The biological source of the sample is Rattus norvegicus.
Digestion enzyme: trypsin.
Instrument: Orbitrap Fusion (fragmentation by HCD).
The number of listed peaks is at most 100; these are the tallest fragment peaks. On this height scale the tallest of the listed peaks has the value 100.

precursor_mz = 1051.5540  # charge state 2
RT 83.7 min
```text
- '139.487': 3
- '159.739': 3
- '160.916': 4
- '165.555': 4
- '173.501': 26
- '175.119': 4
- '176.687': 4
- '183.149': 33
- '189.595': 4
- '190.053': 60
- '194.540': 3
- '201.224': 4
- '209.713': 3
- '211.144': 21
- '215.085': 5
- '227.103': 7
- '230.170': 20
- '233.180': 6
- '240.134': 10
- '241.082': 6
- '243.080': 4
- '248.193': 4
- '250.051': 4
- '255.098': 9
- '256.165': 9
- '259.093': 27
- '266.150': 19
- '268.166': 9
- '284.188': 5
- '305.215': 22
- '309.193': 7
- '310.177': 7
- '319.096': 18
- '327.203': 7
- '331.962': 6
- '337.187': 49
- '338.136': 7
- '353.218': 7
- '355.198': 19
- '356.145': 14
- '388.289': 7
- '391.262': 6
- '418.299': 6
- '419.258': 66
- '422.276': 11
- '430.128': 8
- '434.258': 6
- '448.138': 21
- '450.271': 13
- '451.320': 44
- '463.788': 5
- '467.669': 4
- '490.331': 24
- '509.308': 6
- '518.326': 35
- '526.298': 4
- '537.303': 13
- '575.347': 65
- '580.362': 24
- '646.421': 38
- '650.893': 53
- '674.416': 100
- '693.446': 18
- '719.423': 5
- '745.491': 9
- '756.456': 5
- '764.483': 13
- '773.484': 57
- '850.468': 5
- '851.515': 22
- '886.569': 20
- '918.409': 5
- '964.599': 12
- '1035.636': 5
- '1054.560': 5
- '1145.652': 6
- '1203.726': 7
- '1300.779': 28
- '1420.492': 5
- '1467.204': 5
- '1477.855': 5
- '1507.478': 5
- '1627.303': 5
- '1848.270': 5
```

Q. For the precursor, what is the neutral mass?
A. M = (m/z − 1.00728) × 2 = 2101.093 Da.

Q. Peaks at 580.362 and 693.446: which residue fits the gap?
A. The difference is 113.084, which corresponds to leucine or isoleucine (L/I), residue mass 113.084.

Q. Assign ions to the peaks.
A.
ion	m/z
y1+ +K[TMTpro]	451.320
y2+ +E	580.362
y3+ +L	693.446
y4+ +A	764.483
y5+ +S	851.515
y6+ +L	964.599
y7+ +A	1035.636
y9+ +PA	1203.726
y10+ +P	1300.779
y10++	650.893
b1+ +[Acetyl]-M[Oxidation]	190.053
b2+ +E	319.096
b3+ +E	448.138
b2-CH4SO+	255.098
b3-H2O+	430.128
internal-PAA	240.134
internal-AAL	256.165
internal-PPA	266.150
internal-PLG	268.166
internal-PPAA	337.187
internal-EEP-H2O	338.136
internal-PAAL	353.218
internal-PLGS	355.198
internal-EEP	356.145
internal-PPAAL	450.271
internal-PPAALS	537.303
intact tag	305.215

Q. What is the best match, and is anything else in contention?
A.
1. [Acetyl]-M[Oxidation]EEPLGSPPAALSALEK[TMTpro] (0.99)